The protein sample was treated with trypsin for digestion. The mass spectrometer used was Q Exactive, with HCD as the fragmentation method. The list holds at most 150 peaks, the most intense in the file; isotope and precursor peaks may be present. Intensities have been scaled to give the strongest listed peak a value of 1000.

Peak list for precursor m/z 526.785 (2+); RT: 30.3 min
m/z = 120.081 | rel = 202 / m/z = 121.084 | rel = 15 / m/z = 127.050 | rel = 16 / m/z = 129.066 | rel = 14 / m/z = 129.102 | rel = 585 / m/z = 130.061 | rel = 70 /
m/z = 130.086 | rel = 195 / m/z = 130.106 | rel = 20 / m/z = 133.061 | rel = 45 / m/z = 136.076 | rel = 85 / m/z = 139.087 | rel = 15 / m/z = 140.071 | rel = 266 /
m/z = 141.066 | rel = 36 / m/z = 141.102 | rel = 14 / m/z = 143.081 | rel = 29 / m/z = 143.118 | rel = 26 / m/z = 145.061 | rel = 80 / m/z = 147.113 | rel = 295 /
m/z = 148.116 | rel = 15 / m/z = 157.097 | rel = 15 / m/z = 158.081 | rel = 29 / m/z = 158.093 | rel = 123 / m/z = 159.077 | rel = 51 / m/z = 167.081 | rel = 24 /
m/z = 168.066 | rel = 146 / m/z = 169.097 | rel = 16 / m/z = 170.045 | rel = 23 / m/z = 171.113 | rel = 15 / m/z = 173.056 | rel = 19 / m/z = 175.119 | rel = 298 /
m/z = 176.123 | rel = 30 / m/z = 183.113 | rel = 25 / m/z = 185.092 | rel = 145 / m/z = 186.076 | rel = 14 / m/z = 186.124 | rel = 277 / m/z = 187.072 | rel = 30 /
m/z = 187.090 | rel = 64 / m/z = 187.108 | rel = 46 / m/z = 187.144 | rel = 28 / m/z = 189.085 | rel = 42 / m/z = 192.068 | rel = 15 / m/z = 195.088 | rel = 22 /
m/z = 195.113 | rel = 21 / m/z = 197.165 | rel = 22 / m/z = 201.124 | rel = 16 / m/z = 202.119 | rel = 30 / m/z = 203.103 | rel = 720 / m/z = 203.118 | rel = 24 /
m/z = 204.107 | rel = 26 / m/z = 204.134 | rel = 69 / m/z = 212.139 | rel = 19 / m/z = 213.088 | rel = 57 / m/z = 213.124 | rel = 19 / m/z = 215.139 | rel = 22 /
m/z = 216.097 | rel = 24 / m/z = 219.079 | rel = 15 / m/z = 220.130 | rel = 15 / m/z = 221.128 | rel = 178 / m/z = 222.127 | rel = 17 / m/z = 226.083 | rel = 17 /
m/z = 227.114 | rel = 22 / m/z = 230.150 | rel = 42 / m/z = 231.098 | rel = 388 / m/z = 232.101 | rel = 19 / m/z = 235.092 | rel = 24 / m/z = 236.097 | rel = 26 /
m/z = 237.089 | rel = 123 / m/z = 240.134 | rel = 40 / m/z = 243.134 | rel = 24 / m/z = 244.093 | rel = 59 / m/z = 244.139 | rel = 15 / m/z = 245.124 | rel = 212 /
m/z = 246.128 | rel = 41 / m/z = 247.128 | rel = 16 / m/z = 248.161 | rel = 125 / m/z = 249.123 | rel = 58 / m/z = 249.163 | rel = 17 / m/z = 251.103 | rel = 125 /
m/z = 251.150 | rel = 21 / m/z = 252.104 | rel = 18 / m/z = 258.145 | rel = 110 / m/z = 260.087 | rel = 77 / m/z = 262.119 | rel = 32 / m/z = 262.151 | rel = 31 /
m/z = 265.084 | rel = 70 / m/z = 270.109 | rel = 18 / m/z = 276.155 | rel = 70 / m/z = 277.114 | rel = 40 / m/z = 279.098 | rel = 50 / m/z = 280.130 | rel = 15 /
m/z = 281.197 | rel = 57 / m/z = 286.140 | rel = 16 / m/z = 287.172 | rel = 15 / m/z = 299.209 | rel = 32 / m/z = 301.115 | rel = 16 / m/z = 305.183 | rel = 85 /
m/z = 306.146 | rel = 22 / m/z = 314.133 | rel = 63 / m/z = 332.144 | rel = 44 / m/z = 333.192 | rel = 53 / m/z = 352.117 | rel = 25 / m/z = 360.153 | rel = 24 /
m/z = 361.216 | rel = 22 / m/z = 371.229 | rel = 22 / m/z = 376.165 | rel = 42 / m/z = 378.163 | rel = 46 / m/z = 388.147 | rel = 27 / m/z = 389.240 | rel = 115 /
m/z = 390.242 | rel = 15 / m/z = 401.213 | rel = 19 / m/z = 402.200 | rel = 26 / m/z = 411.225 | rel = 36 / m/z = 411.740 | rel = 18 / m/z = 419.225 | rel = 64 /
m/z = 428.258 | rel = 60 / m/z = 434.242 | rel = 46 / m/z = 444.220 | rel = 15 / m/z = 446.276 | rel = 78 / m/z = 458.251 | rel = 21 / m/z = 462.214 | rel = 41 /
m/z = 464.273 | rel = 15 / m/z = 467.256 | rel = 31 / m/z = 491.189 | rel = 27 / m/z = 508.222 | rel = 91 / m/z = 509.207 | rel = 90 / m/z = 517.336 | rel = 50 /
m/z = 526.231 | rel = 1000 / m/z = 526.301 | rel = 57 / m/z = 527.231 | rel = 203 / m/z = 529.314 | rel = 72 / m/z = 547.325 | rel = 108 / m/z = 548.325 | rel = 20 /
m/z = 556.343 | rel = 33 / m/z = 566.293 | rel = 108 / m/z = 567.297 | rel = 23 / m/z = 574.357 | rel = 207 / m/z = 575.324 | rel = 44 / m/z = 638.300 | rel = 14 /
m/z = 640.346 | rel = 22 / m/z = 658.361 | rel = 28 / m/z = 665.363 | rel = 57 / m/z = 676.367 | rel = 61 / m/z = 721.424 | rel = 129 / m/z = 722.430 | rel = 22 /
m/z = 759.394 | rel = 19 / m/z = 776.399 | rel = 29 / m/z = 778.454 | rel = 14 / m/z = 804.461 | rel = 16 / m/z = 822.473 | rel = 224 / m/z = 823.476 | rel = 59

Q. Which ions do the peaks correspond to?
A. 147.113 y1 +K; 276.155 y2 +E; 389.240 y3 +L; 517.336 y4 +K; 574.357 y5 +G; 721.424 y6 +F; 361.216 y6++; 822.473 y7 +T; 411.740 y7++; 231.098 b2 +TE; 332.144 b3 +T; 129.102 y1-H2O; 130.086 y1-NH3; 258.145 y2-H2O; 371.229 y3-H2O; 556.343 y5-H2O; 804.461 y7-H2O; 467.256 y8-H2O++; 213.088 b2-H2O; 314.133 b3-H2O; 203.103 a2; 299.209 int. GKL; 306.146 int. TFG; 333.192 int. FGK; 360.153 int. ETF-H2O; 378.163 int. ETF; 434.242 int. TFGK; 446.276 int. FGKL; 120.081 imm(F); 121.084 imm(F) isotope; 130.106 y1-H2O isotope; 148.116 y1 isotope; 204.107 a2 isotope; 232.101 b2 isotope; 390.242 y3 isotope; 722.430 y6 isotope; 823.476 y7 isotope

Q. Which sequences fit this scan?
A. TETFGKLEK
Confidence in the match: secure, 99%
Probable second peptide in the scan: SGDQVFNTGK (2+), giving 145.061 b2; 204.134 y2; 260.087 b3; 305.183 y3; 388.147 b4; 419.225 y4; 566.293 y5; 665.363 y6